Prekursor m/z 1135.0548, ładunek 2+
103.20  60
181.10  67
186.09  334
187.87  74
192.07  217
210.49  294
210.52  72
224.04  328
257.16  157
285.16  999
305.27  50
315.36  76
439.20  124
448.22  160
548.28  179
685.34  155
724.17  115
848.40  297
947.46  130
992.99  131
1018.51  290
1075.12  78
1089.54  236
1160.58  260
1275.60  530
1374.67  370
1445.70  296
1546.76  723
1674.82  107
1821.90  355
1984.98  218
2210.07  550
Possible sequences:
* NAVYFQTAVDAAAVYHNASTR [0.99]
Elemental formula: C100H149N29O32 | Theoretical neutral mass: 2268.0923 Da | Matched intensity: 75% | Cleavages seen: 15 of 20 | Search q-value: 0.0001 | Protein's organism: Bacillus subtilis | Precursor neutral mass: 2268.095 Da
Fragment annotation:
103.20  60 "none"
181.10  67 "none"
186.09  334 "b2+"
187.87  74 "none"
192.07  217 "none"
210.49  294 "none"
210.52  72 "none"
224.04  328 "none"
257.16  157 "a3+"
285.16  999 "b3+"
305.27  50 "none"
315.36  76 "none"
439.20  124 "internal-YFQ"
448.22  160 "b4+"
548.28  179 "y5+"
685.34  155 "y6+"
724.17  115 "none"
848.40  297 "y7+"
947.46  130 "y8+"
992.99  131 "y18++"
1018.51  290 "y9+"
1075.12  78 "none"
1089.54  236 "y10+"
1160.58  260 "y11+"
1275.60  530 "y12+"
1374.67  370 "y13+"
1445.70  296 "y14+"
1546.76  723 "y15+"
1674.82  107 "y16+"
1821.90  355 "y17+"
1984.98  218 "y18+"
2210.07  550 "none"

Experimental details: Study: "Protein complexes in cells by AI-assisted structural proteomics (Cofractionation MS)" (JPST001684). Source species: Bacillus subtilis subsp. subtilis str. 168. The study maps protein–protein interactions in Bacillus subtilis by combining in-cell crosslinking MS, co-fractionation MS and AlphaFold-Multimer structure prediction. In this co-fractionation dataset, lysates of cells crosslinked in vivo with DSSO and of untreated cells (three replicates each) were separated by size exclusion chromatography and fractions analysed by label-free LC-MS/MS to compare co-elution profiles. Experimental condition: strain: 168. The peptides result from digestion with trypsin. The instrument used was Q Exactive.